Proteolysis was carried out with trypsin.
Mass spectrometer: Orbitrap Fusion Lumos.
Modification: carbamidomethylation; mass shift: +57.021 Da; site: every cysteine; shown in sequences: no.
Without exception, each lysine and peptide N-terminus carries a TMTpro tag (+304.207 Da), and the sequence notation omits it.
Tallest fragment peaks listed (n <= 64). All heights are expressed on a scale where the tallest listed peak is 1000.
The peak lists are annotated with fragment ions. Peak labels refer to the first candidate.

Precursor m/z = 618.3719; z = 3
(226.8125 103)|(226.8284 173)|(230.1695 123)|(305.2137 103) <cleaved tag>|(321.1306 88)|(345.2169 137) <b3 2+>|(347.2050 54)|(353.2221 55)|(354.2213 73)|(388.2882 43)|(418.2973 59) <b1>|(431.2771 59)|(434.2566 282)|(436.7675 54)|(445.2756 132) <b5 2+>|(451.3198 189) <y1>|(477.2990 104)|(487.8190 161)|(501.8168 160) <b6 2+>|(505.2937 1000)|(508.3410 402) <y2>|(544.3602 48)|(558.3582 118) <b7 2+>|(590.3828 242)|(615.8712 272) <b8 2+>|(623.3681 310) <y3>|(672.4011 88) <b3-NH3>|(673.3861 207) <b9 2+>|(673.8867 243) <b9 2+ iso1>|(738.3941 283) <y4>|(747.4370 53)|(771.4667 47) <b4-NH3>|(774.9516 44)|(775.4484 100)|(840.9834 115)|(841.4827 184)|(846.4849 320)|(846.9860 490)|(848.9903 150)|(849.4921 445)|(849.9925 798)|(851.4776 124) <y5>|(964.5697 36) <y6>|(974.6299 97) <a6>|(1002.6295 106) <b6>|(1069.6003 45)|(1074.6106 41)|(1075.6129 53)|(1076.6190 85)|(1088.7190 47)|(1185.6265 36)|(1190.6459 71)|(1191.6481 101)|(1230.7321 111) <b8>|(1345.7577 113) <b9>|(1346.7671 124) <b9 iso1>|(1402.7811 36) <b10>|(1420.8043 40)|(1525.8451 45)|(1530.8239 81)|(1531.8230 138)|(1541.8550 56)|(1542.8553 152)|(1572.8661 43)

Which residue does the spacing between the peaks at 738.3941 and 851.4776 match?
Gap 113.0835: leucine or isoleucine (L/I), residue mass 113.0841.

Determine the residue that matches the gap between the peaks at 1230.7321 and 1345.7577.
The spacing comes out at 115.0256. That corresponds to aspartate (D), residue mass 115.0269.

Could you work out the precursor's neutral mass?
1852.094 Da, i.e. (m/z − 1.00728) × 3.

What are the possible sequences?
LRDVTIIDDGK, very high

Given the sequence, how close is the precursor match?
The deviation from the calculated m/z of 618.3711 is +1.3 ppm.

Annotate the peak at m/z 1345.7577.
m/z 1345.7577, ion b9, the first 9 residues (LRDVTIIDD), charge 1+.

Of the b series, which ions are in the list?
b1, b3, b5, b6, b7, b8, b9 and b10.